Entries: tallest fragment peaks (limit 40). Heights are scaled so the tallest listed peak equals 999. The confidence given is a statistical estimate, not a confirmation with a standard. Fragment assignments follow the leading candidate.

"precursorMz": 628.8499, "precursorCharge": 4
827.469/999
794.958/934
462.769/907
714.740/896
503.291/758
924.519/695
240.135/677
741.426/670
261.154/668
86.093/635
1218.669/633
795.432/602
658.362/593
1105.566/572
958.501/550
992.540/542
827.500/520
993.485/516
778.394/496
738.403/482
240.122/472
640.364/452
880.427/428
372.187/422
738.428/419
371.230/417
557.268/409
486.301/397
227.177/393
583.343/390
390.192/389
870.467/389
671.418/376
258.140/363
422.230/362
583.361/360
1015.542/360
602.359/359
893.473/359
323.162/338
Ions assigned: 261.154 y2; 390.192 y3; 503.291 y4; 602.359 y5; 827.469 y8; 924.519 y9; 462.769 y9++; 958.501 y18++; 714.740 y20+++; 258.140 b3; 371.230 b4; 738.403 b14++; 794.958 b15++; 372.187 y3-H2O; 240.135 b3-H2O; 227.177 II internal; 86.093 imm. L/I
Peptide: GTVIIIANHGDRIDIPPGAVLENK
Confidence in the match: fairly confident, 90%
Formula: C111H186N32O34 | Cleavages seen: 10 of 23 | Observed mass: 2511.370 Da

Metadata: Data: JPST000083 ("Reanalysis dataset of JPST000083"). The sample was sourced from Homo sapiens. Deep proteome profiling of a human induced pluripotent stem cell line by single-shot LC-MS/MS on a two-meter monolithic silica C18 capillary column without prefractionation. there are no experimental groups. Conditions of this sample: strain: 414C2 induced pluripotent stem cell line; material: cells. Enzyme used for proteolysis: trypsin. For these measurements the instrument was TripleTOF 5600.